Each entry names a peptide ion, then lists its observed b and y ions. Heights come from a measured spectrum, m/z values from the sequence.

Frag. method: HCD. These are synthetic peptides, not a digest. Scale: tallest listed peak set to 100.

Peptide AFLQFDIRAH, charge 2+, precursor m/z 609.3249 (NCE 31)
156.077	40	y1
219.113	79	b2
227.114	11	y2
332.197	19	b3
379.701	2	y6(2+)
383.215	17	y3
443.730	12	y7(2+)
460.255	7	b4
496.299	60	y4
500.272	34	y8(2+)
573.806	9	y9(2+)
607.324	3	b5
611.326	43	y5
722.351	2	b6
758.394	100	y6
886.453	76	y7
991.536	6	b8
999.537	37	y8
1062.573	7	b9

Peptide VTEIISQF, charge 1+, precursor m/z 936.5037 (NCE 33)
166.086	2	y1
201.123	22	b2
294.145	11	y2
330.166	100	b3
381.177	11	y3
443.250	72	b4
494.261	7	y4
556.334	9	b5
607.345	2	y5
643.366	2	b6

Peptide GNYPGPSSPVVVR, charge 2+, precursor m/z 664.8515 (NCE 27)
172.072	9	b2
175.119	1	y1
274.187	1	y2
335.135	7	b3
420.751	11	y8(2+)
449.261	2	y9(2+)
497.788	100	y10(2+)
569.377	5	y5
579.319	19	y11(2+)
656.409	2	y6
743.441	1	y7
840.494	8	y8
897.515	11	y9
994.568	26	y10

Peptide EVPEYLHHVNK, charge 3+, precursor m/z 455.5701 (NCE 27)
147.113	6	y1
229.118	10	b2
249.145	5	y4(2+)
261.156	8	y2
317.675	2	y5(2+)
360.224	4	y3
455.748	22	y7(2+)
497.283	6	y4
503.243	2	b8(2+)
520.270	13	y8(2+)
568.796	100	y9(2+)
634.342	10	y5
747.426	4	y6
910.489	12	y7
1039.532	4	y8

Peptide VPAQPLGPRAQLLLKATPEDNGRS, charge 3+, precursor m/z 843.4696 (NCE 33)
197.128	15	b2
268.166	11	b3
387.672	4	y7(2+)
396.224	25	b4
433.215	31	y4
537.762	13	y10(2+)
548.242	8	y5
558.320	5	b11(2+)
594.304	2	y11(2+)
606.361	3	b6
614.862	9	b12(2+)
671.404	9	b13(2+)
727.946	3	b14(2+)
774.338	57	y7
791.993	4	b15(2+)
827.512	16	b16(2+)
875.385	31	y8
878.036	9	b17(2+)
933.513	3	y17(2+)
946.422	40	y9
962.024	9	y18(2+)
1018.566	7	y19(2+)
1048.597	3	b20(2+)
1067.092	100	y20(2+)
1074.517	22	y10
1131.122	6	y21(2+)
1166.640	24	y22(2+)
1215.167	11	y23(2+)
1228.716	3	b12
1300.686	3	y12
1341.800	6	b13
1454.884	6	b14

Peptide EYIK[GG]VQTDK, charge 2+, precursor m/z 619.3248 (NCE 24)
147.113	11	y1
262.140	14	y2
293.113	44	b2
363.187	31	y3
406.197	5	b3
416.730	15	y6(2+)
473.272	79	y7(2+)
491.246	55	y4
554.803	19	y8(2+)
590.314	83	y5
648.335	8	b4
747.404	11	b5
832.452	100	y6
945.536	54	y7
1091.537	4	b8

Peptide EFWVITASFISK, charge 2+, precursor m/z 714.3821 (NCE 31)
147.113	13	y1
234.145	16	y2
277.118	26	b2
347.229	9	y3
463.198	40	b3
494.297	7	y4
562.266	13	b4
581.329	14	y5
652.366	22	y6
753.414	64	y7
866.498	100	y8
965.567	49	y9
1151.646	21	y10